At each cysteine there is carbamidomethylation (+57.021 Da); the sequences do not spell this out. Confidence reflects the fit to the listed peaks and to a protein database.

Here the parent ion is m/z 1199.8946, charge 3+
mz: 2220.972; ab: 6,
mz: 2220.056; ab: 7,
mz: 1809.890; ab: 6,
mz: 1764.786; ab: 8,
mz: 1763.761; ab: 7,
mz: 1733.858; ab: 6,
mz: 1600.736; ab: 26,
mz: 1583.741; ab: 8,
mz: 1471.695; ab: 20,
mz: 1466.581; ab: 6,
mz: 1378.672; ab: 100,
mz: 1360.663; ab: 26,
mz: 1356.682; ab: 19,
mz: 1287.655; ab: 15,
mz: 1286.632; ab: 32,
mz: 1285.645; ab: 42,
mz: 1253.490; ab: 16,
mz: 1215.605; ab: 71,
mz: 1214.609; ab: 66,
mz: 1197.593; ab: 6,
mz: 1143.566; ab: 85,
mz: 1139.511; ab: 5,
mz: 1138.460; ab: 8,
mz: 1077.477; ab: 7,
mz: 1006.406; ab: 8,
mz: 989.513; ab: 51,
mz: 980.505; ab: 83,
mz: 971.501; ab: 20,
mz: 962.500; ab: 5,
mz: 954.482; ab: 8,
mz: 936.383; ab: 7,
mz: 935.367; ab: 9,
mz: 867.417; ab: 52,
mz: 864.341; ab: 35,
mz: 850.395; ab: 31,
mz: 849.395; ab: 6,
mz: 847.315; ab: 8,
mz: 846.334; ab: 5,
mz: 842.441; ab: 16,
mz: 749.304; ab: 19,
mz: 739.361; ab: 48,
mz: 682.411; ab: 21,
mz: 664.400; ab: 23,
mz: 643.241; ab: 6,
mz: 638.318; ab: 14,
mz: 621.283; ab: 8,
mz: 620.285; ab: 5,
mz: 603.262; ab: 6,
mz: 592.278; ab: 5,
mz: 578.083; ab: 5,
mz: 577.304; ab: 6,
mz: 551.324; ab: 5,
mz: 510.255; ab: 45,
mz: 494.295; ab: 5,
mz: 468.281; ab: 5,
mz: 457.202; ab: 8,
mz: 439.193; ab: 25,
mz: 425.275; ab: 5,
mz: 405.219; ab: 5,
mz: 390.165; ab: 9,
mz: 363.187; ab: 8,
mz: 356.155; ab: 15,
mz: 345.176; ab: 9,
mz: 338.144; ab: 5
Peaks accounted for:
mz,ion
363.187,y3 +ESK
510.255,y4 +F
638.318,y5 +Q
739.361,y6 +T
867.417,y7 +Q
980.505,y8 +I
1143.566,y9 +Y
1214.609,y10 +A
1285.645,y11 +A
1356.682,y12 +A
1471.695,y13 +D
1600.736,y14 +E
468.281,b4
682.411,b6 +TI
842.441,b7 +C
989.513,b8 +F
1215.605,b10 +PE
1378.672,b11 +Y
345.176,y3-H2O
621.283,y5-NH3
849.395,y7-H2O
850.395,y7-NH3
962.500,y8-H2O
1583.741,y14-NH3
551.324,b5-H2O
664.400,b6-H2O
971.501,b8-H2O
1197.593,b10-H2O
1360.663,b11-H2O
356.155,internal PGSN
390.165,internal PEY
425.275,internal PLTI
457.202,internal PGSNT
Candidates, best first:
1. (ac)-KSPLTICFPEYPGSNTYEDAAAYIQTQFESK | 0.80
Measured neutral mass: 3596.662 Da

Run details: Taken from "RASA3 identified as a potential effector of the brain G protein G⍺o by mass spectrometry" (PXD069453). Sample: Mus musculus. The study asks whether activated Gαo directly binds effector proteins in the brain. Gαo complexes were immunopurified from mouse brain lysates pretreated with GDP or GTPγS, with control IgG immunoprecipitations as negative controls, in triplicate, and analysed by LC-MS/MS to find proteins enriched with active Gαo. Sample details: material: whole brain lysate immunoprecipitate; treatment: anti-Gαo IP, GTPγS; dose: 100 µM nucleotide; extract: gel plug in-gel tryptic digest. The enzyme used for digestion was trypsin. These spectra were measured on Q Exactive Plus.